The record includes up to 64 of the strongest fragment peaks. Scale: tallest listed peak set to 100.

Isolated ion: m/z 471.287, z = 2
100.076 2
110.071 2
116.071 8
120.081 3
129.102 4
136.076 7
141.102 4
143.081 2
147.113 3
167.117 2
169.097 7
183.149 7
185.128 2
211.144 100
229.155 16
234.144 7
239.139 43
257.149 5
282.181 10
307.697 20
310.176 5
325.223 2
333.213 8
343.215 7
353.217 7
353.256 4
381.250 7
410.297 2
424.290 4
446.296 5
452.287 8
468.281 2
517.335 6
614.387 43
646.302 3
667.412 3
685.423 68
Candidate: (+42.01)-TIAPALVSK
How sure: very strong, 99%
Not ruled out: none
Monoisotopic mass: 940.5593 Da; Bond coverage: 7 of 8; From protein: Alpha-enolase (ENO1, P06733); Taxon: Homo sapiens; Order not fixed by the main ion series: T1-I2
Matched peaks: y7 685.423, y6 614.387, b2-18 239.139, y6^2 307.697, a2 229.155, internal IAP 282.181, y3 333.213, a1 116.071, internal AP 169.097, internal IAPA 353.217, internal PALV 381.250, y2 234.144, y7^2 343.215, y5 517.335, b3-18 310.176, b2 257.149, y4 446.296, internal AP-28 141.102, y1-18 129.102, y7-18 667.412, y1 147.113, internal IA 185.128, internal PALVS 468.281

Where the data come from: The sample is from Homo sapiens. Recorded for this sample: extract: whole proteome; method: triplex SILAC (light/medium/heavy), basic reversed-phase fractionation, Q Exactive; silac mix: light DMSO, medium lenalidomide 1 uM, heavy lenalidomide 10 uM; fraction: 01. The proteins underwent trypsin digestion. Precursor fragmentation: HCD.